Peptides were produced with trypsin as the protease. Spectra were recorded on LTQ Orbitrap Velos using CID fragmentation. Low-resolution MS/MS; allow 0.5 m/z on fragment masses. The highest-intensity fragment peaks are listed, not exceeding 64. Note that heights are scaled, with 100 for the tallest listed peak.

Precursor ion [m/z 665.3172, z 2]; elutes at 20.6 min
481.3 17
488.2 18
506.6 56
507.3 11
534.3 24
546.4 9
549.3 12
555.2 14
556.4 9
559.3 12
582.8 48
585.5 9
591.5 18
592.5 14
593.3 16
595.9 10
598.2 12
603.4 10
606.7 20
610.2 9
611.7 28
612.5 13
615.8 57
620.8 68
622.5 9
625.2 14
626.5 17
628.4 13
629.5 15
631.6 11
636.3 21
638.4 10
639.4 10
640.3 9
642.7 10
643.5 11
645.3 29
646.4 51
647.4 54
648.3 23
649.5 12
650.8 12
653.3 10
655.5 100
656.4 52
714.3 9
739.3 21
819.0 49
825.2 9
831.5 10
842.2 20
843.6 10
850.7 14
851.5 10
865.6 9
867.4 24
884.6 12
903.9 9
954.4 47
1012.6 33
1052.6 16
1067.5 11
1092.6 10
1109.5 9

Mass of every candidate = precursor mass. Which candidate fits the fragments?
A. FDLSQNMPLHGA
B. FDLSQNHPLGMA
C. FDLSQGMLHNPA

Answer B: FDLSQNHPLGMA.

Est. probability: 0.99
Fragment assignments:
488.2,y5
625.2,y6 +H
739.3,y7 +N
867.4,y8 +Q
954.4,y9 +S
1067.5,y10 +L
534.3,y10^2
1052.6,b9
1109.5,b10 +G
620.8,b11^2 +M